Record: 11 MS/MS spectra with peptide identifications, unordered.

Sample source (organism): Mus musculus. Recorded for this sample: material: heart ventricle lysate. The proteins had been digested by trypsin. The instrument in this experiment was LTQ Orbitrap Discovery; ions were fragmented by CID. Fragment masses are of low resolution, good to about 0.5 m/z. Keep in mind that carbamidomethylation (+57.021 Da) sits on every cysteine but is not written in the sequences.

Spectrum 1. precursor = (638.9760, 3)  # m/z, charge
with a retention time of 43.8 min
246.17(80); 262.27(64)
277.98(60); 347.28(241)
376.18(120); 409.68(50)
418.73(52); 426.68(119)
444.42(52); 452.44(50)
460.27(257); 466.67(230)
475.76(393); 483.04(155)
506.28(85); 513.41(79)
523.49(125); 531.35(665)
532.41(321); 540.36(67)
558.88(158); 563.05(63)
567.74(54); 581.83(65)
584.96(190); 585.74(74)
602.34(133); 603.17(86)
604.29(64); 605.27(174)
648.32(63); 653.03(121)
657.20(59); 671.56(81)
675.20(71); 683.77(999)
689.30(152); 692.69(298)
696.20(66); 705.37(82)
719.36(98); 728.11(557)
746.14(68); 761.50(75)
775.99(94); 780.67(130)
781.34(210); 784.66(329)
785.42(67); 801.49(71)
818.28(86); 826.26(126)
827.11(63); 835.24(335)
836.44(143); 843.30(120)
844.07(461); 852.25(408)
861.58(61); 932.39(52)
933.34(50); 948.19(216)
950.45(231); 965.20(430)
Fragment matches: 246.17 -> y2 +AR, 347.28 -> y3 +T, 460.27 -> y4 +L, 531.35 -> y5 +A, 602.34 -> y6 +A, 689.30 -> y7 +S, 418.73 -> y8++ +M(ox), 950.45 -> y9 +N, 475.76 -> y9++, 567.74 -> y11++ +AL, 705.37 -> y13++ +M(ox)Q, 277.98 -> b2 +YN, 506.28 -> b4 +EV, 781.34 -> b6 +M(ox)Q, 852.25 -> b7 +A, 540.36 -> b9++ +LN, 657.20 -> b11++ +M(ox)S, 692.69 -> b12++ +A, 728.11 -> b13++ +A, 784.66 -> b14++ +L, 835.24 -> b15++ +T, 409.68 -> y8-H2O++, 558.88 -> y11-H2O++, 648.32 -> b11-H2O++, 683.77 -> b12-H2O++, 719.36 -> b13-H2O++, 775.99 -> b14-H2O++
Candidates:
1) YNEVM(ox)QALNM(ox)SAALTAR, probability 0.99
Cleavages seen: 12 of 16
Protein's organism: Mus musculus

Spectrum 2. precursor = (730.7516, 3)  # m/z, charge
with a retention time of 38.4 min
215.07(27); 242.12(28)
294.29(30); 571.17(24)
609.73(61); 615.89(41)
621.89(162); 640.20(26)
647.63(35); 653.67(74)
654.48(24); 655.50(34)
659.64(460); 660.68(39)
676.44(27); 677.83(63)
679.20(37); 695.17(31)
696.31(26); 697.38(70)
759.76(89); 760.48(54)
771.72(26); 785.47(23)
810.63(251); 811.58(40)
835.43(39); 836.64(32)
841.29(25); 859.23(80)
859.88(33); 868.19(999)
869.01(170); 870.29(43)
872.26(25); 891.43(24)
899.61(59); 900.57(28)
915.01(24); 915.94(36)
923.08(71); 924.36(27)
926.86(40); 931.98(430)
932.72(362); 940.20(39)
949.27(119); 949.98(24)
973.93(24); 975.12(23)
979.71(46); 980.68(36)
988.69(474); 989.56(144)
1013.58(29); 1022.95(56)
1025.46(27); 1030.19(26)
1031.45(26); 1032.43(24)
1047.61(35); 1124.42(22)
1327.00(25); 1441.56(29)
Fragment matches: 294.29 -> y2 +FK, 1047.61 -> y9, 759.76 -> y14++, 810.63 -> y15++ +T, 868.19 -> y16++ +D, 931.98 -> y17++ +K, 621.89 -> y17+++, 988.69 -> y18++ +L, 215.07 -> b2 +TL, 771.72 -> b15++, 835.43 -> b16++ +Q, 899.61 -> b17++ +Q, 949.27 -> b18++ +V, 859.23 -> y16-H2O++, 659.64 -> y18+++ or y12++
Candidates:
1) TLLKDTTVTGLGRGQQQVFK, probability 0.99
Cleavages seen: 10 of 19
Protein's organism: Mus musculus

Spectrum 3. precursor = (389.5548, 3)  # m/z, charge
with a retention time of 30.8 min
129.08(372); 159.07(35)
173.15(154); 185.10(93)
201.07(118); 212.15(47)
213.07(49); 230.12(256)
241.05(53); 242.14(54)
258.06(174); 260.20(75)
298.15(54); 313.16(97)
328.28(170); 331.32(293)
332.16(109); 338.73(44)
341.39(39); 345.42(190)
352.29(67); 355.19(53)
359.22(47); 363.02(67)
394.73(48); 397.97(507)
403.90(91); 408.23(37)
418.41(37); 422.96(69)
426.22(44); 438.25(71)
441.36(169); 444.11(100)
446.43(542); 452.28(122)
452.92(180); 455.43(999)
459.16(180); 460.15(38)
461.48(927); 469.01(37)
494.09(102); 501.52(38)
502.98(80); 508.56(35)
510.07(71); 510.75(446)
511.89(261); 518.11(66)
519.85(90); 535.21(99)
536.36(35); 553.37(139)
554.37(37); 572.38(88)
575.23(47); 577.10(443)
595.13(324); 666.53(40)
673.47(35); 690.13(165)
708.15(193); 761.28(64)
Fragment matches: 422.96 -> y3 +FEK, 494.09 -> y4 +A, 595.13 -> y5 +T, 298.15 -> y5++, 708.15 -> y6 +L, 397.97 -> y7++ +S, 455.43 -> y8++ +D, 519.85 -> y9++ +K, 459.16 -> b4, 230.12 -> b4++, 572.38 -> b5 +L, 446.43 -> b8++ +TAF, 510.75 -> b9++ +E, 258.06 -> y2-H2O, 328.28 -> b6-H2O++, 129.08 -> b2++ or y1-H2O, 460.15 -> b4 iso1
Candidates:
1) KKDSLTAFEK, probability 0.99
Cleavages seen: 9 of 9
Protein's organism: Mus musculus

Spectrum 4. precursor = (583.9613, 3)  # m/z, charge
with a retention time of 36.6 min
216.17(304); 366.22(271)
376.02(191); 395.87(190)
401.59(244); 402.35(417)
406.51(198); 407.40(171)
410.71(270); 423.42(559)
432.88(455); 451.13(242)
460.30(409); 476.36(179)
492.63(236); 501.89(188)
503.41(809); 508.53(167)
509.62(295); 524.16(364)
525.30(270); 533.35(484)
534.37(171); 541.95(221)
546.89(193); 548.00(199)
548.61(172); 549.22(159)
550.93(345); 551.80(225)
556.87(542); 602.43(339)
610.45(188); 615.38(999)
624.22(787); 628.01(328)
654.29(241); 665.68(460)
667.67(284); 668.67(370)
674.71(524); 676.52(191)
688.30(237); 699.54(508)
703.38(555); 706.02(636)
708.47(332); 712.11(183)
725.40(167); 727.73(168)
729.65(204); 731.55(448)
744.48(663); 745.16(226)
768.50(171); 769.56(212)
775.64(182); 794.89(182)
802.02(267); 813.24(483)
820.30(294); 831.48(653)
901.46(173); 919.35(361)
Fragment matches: 402.35 -> y4, 503.41 -> y5 +T, 602.43 -> y6 +V, 831.48 -> y8 +QT, 820.30 -> b8, 410.71 -> b8++, 919.35 -> b9 +V, 460.30 -> b9++, 524.16 -> b10++ +Q, 624.22 -> b12++ +TV, 674.71 -> b13++ +T, 901.46 -> b9-H2O, 703.38 -> y7 or b14++
Candidates:
1) ERSGGM(ox)DAVQTVTGGLR, probability 0.90
Cleavages seen: 6 of 16
Protein's organism: Mus musculus

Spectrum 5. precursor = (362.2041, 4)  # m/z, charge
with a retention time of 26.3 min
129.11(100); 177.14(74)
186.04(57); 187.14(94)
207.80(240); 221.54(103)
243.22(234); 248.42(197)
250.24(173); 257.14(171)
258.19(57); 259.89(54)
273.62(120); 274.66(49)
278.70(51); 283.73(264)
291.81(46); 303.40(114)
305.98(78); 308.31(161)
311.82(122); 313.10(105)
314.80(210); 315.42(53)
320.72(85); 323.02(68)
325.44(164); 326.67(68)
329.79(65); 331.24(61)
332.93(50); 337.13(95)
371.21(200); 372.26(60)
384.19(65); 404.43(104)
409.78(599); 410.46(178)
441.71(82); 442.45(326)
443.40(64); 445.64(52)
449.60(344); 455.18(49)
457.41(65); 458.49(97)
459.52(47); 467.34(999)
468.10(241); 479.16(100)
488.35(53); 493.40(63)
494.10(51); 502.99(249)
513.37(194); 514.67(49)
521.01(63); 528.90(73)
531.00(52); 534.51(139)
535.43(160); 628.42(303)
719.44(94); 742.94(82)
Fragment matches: 303.40 -> y2 +QR, 534.51 -> y5 +GSS, 719.44 -> y7 +GK, 409.78 -> y8++ +V, 467.34 -> y9++ +D, 502.99 -> y10++ +A, 371.21 -> b3 +TRL, 442.45 -> b4 +A, 513.37 -> b5 +A, 628.42 -> b6 +D, 314.80 -> b6++, 528.90 -> b11++, 443.40 -> b4 iso1
Candidates:
1) TRLAADVGKGSSQR, probability 0.99
Cleavages seen: 8 of 13
Protein's organism: Mus musculus

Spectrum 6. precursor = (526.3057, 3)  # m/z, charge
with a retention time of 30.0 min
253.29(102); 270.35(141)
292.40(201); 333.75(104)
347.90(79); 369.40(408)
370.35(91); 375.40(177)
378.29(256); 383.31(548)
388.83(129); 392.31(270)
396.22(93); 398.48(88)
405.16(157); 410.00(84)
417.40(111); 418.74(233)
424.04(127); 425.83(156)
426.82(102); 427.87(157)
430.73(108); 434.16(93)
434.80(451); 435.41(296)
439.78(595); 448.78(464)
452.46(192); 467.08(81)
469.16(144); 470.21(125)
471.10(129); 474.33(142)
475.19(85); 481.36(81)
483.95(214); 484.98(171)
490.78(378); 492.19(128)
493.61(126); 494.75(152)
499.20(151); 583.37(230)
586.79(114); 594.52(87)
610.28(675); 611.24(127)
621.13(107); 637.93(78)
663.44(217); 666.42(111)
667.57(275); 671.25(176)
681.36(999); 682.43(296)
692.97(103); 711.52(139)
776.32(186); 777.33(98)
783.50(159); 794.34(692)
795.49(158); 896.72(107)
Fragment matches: 610.28 -> y6, 681.36 -> y7 +A, 794.34 -> y8 +I, 583.37 -> b5, 292.40 -> b5++, 783.50 -> b7 +TV, 392.31 -> b7++, 448.78 -> b8++ +I, 492.19 -> y5-NH3, 666.42 -> b6-H2O, 383.31 -> b7-H2O++, 439.78 -> b8-H2O++, 611.24 -> y6 iso1, 682.43 -> y7 iso1, 795.49 -> y8 iso1
Candidates:
1) IRAKNTVIATGGYGR, probability 0.99
Cleavages seen: 4 of 14
Protein's organism: Mus musculus

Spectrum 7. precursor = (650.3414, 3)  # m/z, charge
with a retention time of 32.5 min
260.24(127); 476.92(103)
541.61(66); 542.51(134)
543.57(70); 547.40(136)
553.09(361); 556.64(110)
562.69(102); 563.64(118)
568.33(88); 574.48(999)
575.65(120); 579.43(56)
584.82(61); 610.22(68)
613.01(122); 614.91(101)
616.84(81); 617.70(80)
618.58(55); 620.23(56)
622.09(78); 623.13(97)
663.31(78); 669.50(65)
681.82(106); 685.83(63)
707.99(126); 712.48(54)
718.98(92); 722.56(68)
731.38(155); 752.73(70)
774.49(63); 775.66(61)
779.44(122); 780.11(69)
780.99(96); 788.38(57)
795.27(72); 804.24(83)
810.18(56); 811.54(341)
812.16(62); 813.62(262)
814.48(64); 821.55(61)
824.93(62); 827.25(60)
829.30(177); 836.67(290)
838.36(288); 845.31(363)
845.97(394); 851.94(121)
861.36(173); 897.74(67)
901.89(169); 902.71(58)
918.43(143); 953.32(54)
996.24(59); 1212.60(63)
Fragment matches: 260.24 -> y2 +IK, 838.36 -> y8, 953.32 -> y9 +D, 811.54 -> y15++, 861.36 -> y16++ +V, 574.48 -> y16+++, 918.43 -> y17++ +D, 613.01 -> y17+++, 556.64 -> b10++, 584.82 -> b11++ +G, 780.99 -> b15++, 845.31 -> b16++ +E, 901.89 -> b17++ +I, 851.94 -> y16-H2O++, 547.40 -> b10-H2O++, 836.67 -> b16-H2O++
Candidates:
1) LDVGVRKEVDGM(ox)GTSEIK, probability 0.99
Cleavages seen: 9 of 17
Protein's organism: Mus musculus

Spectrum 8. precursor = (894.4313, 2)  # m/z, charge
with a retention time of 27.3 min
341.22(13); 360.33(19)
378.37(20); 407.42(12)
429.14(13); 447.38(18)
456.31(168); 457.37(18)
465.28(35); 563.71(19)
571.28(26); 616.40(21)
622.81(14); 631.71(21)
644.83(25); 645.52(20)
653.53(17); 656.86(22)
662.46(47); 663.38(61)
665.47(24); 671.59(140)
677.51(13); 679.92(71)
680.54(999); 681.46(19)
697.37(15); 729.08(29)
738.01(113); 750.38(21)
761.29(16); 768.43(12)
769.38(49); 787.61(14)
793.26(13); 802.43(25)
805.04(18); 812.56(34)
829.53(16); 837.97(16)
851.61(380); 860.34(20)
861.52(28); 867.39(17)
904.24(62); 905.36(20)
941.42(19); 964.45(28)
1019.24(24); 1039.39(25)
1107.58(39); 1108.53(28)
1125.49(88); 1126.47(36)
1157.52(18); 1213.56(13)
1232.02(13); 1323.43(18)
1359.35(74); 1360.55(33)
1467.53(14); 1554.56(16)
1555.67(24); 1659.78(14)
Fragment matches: 378.37 -> y4, 465.28 -> y5 +S, 663.38 -> y7 +PT, 750.38 -> y8 +S, 904.24 -> y10 +GP, 631.71 -> y13++ +SRD, 680.54 -> y14++ +P, 738.01 -> y15++ +D, 802.43 -> y16++ +E, 769.38 -> b7, 1125.49 -> b11, 662.46 -> b13++ +PT, 671.59 -> y14-H2O++, 1107.58 -> b11-H2O, 905.36 -> y10 iso1, 1126.47 -> b11 iso1
Candidates:
1) IAEDPSRDGPSPTSGSSK, probability 0.99
Cleavages seen: 10 of 17
Protein's organism: Mus musculus

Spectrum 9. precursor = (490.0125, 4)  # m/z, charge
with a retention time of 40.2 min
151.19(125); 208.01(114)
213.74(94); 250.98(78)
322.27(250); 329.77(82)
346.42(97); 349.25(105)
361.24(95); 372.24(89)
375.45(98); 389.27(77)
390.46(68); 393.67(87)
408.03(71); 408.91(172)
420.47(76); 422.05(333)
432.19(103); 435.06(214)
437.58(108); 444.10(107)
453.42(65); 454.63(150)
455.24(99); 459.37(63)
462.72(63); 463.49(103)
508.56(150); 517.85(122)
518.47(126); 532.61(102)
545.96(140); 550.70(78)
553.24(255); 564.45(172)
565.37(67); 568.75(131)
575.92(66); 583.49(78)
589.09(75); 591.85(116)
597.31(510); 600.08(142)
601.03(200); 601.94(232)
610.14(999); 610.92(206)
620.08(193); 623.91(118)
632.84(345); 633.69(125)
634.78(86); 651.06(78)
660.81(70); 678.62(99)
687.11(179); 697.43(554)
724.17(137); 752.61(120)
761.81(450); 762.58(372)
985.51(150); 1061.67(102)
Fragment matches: 322.27 -> y2 +FR, 564.45 -> y4 +EL, 553.24 -> y9++, 597.31 -> b10++, 632.84 -> b11++ +A, 697.43 -> b12++ +E, 761.81 -> b13++ +E, 508.56 -> b13+++, 565.37 -> y4 iso1
Candidates:
1) AKWLKEPNPEAEELFR, probability 0.98
Cleavages seen: 6 of 15
Protein's organism: Mus musculus

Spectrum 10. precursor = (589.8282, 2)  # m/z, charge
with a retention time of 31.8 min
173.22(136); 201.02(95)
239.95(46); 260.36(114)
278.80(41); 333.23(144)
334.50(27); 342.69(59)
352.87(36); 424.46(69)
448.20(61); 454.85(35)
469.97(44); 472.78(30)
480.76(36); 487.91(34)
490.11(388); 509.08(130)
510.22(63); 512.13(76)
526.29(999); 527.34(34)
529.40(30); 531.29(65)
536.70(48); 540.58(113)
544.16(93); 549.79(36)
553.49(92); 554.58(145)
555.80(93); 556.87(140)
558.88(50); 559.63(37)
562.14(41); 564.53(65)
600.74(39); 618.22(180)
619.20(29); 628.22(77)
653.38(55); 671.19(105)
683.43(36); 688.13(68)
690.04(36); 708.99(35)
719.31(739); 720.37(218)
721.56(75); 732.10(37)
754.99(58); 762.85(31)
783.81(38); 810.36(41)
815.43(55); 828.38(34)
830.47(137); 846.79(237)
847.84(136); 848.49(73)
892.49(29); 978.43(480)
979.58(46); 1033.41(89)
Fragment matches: 333.23 -> y3 +SVK, 448.20 -> y4 +D, 719.31 -> y7 +TGL, 978.43 -> y9 +MK, 490.11 -> y9++, 201.02 -> b2 +TV, 830.47 -> y8-NH3, 544.16 -> b5-NH3, 828.38 -> b8-H2O, 618.22 -> y6 or b6, 720.37 -> y7 iso1, 979.58 -> y9 iso1
Candidates:
1) TVMKTGLDSVK, probability 0.99
Cleavages seen: 4 of 10
Protein's organism: Mus musculus

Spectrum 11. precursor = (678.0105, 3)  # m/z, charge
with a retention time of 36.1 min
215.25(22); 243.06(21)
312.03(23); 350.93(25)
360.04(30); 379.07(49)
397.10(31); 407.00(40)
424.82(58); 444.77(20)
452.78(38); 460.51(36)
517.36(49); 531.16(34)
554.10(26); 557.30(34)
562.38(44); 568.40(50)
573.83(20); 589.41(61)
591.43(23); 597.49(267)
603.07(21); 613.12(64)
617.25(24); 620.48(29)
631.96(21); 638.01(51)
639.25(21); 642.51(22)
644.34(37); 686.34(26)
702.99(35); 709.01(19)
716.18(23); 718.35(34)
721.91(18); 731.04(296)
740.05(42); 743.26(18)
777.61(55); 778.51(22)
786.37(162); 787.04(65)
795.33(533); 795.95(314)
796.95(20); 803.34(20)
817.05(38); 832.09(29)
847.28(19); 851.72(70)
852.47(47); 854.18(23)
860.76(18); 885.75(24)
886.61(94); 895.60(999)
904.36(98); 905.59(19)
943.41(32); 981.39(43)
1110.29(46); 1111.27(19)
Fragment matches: 460.51 -> y5, 589.41 -> y6 +E, 718.35 -> y7 +E, 904.36 -> y9 +GE, 452.78 -> y9++, 517.36 -> y10++ +E, 638.01 -> y12++ +KL, 731.04 -> y14++ +DA, 795.33 -> y15++ +E, 895.60 -> y17++ +SI, 597.49 -> y17+++, 215.25 -> a2
Candidates:
1) EISIEDAKLEGEEEAKGGK, probability 0.99
Cleavages seen: 9 of 18
Protein's organism: Mus musculus